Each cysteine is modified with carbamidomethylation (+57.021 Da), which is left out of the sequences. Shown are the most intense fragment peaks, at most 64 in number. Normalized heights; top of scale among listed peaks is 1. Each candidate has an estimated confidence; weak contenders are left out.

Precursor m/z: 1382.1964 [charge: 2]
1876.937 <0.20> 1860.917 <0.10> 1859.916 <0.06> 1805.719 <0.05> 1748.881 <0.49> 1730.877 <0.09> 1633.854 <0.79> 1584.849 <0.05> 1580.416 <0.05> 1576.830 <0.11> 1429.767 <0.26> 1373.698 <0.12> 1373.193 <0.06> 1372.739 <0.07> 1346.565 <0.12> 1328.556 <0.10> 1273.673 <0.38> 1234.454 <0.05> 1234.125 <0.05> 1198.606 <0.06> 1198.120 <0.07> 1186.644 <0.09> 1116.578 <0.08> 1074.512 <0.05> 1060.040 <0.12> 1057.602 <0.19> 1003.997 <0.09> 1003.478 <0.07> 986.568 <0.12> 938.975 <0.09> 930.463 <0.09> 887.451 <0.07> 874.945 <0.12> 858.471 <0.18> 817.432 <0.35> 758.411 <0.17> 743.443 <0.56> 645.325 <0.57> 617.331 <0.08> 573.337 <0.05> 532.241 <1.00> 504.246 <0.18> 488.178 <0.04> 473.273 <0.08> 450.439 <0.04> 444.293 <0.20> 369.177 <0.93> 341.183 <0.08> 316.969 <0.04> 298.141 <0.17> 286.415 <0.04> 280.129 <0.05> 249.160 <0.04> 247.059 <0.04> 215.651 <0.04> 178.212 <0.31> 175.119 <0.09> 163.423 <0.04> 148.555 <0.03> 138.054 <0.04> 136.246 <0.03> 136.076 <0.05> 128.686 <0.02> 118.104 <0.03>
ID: [Gln->pyro-Glu]-QSVAYILEQN[Deamidated]GFGVSEAKDGLEGVLR
Confidence: firm, 99%
Other contenders: -
Modifications: cyclisation to pyroglutamate on the N-terminus and deamidation on N10; Formula: C122H191N31O42; Explained intensity: 85%; Order not fixed by the main ion series: Q1-V3, G20-L21, G23-L25
Peak annotations: {"immonium Y": 136.076, "y1+": 175.119, "b3-H2O+": 280.129, "b3+": 298.141, "a4+": 341.183, "b4+": 369.177, "y4+": 444.293, "a5+": 504.246, "b5+": 532.241, "y5+": 573.337, "a6+": 617.331, "b6+": 645.325, "y7+": 743.443, "b7+": 758.411, "y16++": 817.432, "y8+": 858.471, "y17++": 874.945, "b8+": 887.451, "y18-NH3++": 930.463, "y18++": 938.975, "y9+": 986.568, "y10+": 1057.602, "y20++": 1060.040, "y21++": 1116.578, "y11+": 1186.644, "y22++": 1198.120, "y22++ 13C": 1198.606, "y12+": 1273.673, "y13+": 1372.739, "parent-H2O++": 1373.193, "parent-H2O++ 13C": 1373.698, "y14+": 1429.767, "y15+": 1576.830, "y16+": 1633.854, "y17-H2O+": 1730.877, "y17+": 1748.881, "y18-NH3+": 1859.916, "y18-NH3+ 13C": 1860.917, "y18+": 1876.937}

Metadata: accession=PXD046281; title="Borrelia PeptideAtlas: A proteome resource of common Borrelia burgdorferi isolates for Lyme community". The material is from Borreliella burgdorferi. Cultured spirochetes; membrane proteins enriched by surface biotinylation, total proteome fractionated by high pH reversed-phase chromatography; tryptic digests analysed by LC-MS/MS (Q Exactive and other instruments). Recorded for this sample: run type: fraction series; strain: B31-5A4; extract: total proteome, high pH reversed-phase fractionation; fraction: fraction 2.